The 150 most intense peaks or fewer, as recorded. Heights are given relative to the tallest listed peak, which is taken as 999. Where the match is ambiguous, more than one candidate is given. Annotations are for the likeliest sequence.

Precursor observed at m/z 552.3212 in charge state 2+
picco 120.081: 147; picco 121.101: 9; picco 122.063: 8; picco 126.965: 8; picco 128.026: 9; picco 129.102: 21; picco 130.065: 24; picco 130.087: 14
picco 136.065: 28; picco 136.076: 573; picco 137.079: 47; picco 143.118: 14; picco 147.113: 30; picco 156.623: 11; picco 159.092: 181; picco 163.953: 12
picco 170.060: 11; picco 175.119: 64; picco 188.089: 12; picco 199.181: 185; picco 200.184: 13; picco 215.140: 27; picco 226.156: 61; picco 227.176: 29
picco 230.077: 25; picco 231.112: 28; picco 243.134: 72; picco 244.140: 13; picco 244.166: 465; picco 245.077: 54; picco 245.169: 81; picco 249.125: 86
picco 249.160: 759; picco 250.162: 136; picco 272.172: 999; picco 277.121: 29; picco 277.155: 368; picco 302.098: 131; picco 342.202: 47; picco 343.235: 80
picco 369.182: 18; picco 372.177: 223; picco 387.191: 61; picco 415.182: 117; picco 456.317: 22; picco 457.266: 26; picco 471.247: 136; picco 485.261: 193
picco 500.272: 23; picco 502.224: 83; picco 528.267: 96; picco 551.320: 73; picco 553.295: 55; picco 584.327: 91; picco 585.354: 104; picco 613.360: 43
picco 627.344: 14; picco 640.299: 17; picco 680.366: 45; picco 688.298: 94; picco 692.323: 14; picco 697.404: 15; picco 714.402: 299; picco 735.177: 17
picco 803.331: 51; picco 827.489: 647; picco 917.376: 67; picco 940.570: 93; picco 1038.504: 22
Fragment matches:
mz,ion
129.102,y1-H2O
130.087,y1-NH3
136.076,imm. Y
137.079,imm. Y 13C
147.113,y1
199.181,internal-LI-CO
200.184,internal-LI-CO 13C
215.140,internal-IE-CO
226.156,y2-H2O
227.176,internal-LI
243.134,internal-IE
244.140,internal-IE 13C
244.166,y2
245.169,y2 13C
249.160,a2
250.162,a2 13C
277.155,b2
342.202,internal-EIV
343.235,y3
372.177,internal-IEE
456.317,y4
471.247,internal-EEIV
485.261,internal-LIEE
585.354,y5
714.402,y6
827.489,y7
940.570,y8
Suggested sequence: YLIEEIVPK, 0.99
PTMs: none; Molecular formula: C53H86N10O15; Precursor error: +0.4 ppm; Cleavages seen: 8 of 8; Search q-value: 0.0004; Protein match: Zinc finger MYM-type protein 3 isoform X1 (LOC113499467, A0A7E5W553); Measured neutral mass: 1102.628 Da; Order not fixed by the main ion series: none

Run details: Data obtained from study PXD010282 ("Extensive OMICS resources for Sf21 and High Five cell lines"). The study's record names Spodoptera frugiperda and Trichoplusia ni. Experimental condition: strain: High Five; material: cells; extract: tryptic peptides, high pH reversed-phase prefractionated; method: MaxQuant Andromeda peak list, HCD FTMS. The digesting enzyme was trypsin. Fragments with a clear isotope pattern were recalculated as singly charged ions.